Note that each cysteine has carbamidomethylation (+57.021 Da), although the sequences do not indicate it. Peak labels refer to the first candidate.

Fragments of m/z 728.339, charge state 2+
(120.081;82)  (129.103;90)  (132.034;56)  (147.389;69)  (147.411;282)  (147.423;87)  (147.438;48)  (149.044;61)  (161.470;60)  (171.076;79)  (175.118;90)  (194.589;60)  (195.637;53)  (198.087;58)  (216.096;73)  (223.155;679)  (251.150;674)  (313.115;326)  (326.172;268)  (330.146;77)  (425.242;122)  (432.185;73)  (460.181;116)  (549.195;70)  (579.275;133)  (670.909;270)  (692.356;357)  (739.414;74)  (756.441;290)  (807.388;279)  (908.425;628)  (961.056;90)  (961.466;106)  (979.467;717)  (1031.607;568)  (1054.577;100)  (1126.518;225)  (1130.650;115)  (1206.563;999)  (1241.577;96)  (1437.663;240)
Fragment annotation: {"y9": 979.467, "y8": 908.425, "y6": 692.356, "b3-NH3": 313.115, "y7": 807.388, "y10": 1126.518, "y5": 579.275, "b4-NH3": 460.181, "y9-H2O": 961.466, "y1": 175.118, "imm(F)": 120.081, "b3": 330.146, "b2": 216.096, "b2-H2O": 198.087}
Peptide call: QSNFATDLTDTSR
Match confidence: high
Modified residues: none
Calculated mass: 1454.6638 Da

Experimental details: The study covers Spodoptera frugiperda and Trichoplusia ni. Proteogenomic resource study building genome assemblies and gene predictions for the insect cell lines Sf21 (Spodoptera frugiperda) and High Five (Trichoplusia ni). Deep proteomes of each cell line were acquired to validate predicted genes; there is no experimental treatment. Sample details: strain: High Five; material: cells; extract: tryptic peptides, high pH reversed-phase prefractionated; method: MaxQuant Andromeda peak list, HCD FTMS. Proteins were cut into peptides with trypsin. The peak lists were processed by MaxQuant, which moves fragments of known charge to their 1+ m/z.